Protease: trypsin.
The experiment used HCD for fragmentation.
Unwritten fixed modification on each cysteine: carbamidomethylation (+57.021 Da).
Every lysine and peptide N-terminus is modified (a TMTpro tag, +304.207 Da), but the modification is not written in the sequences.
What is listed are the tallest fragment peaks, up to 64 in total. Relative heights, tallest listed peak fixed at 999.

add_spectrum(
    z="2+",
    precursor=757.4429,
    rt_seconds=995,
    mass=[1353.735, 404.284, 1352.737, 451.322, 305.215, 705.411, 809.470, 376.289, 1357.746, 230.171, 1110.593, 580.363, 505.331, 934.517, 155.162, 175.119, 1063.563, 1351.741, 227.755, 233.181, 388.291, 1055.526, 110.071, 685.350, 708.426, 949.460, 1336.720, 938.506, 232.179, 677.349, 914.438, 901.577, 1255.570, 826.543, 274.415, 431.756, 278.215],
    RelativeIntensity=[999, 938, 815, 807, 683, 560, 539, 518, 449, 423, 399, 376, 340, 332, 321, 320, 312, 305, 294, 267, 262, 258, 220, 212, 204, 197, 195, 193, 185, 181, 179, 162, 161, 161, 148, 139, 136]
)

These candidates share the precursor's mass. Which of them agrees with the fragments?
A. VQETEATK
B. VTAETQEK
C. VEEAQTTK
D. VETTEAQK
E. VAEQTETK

Answer: B

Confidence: almost certain, 99%
Explained peaks: whole tag = 305.215 | a1 = 376.289 | b1 = 404.284 | y1 = 451.322 | b2 = 505.331 | y2 = 580.363 | b4 = 705.411 | y3 = 708.426 | y4 = 809.470 | b6 = 934.517 | y5 = 938.506 | b7 = 1063.563 | y7 = 1110.593